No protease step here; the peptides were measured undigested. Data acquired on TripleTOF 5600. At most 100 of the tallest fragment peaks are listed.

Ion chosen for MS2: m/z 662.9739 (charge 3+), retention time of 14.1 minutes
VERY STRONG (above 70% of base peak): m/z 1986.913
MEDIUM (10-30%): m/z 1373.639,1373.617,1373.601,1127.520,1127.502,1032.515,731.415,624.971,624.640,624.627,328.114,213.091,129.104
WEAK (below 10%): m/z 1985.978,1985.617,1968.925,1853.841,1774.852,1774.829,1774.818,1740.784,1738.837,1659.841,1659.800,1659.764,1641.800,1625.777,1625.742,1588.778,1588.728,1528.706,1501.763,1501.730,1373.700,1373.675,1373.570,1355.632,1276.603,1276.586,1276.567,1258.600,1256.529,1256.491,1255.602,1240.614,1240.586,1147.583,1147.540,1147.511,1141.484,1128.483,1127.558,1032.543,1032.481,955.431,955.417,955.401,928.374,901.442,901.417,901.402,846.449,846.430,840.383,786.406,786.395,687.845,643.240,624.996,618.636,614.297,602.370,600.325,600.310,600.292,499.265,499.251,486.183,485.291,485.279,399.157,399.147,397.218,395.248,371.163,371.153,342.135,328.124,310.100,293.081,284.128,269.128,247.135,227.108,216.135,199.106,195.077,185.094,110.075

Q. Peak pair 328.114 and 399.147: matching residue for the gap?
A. Taking the difference yields 71.033, in agreement with alanine (A), residue mass 71.037.

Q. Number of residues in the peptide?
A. It has 17 residues.

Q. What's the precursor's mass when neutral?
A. It comes to 1985.900 Da, via (m/z − 1.00728) × 3.

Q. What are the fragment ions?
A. 185.094 -> a2 | 195.077 -> b2-18 | 213.091 -> b2 | 310.100 -> b3-18 | 328.114 -> b3 | 399.147 -> b4 | 486.183 -> b5 | 499.251 -> int. PDASK | 602.370 -> y5 | 624.627 -> y16^3+ | 643.240 -> int. PEDWD | 731.415 -> y6 | 840.383 -> b8 | 846.430 -> y7 | 955.401 -> b9 | 1032.515 -> y8 | 1141.484 -> b10 | 1147.540 -> y9 | 1256.491 -> b11 | 1276.586 -> y10 | 1355.632 -> y11-18 | 1373.639 -> y11 | 1501.730 -> y12 | 1588.778 -> y13 | 1641.800 -> y14-18 | 1659.800 -> y14 | 1740.784 -> b15 | 1774.829 -> y15 | 1986.913 -> p

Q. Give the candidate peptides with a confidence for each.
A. DPDASKPEDWDERAKID
Est. probability: 99%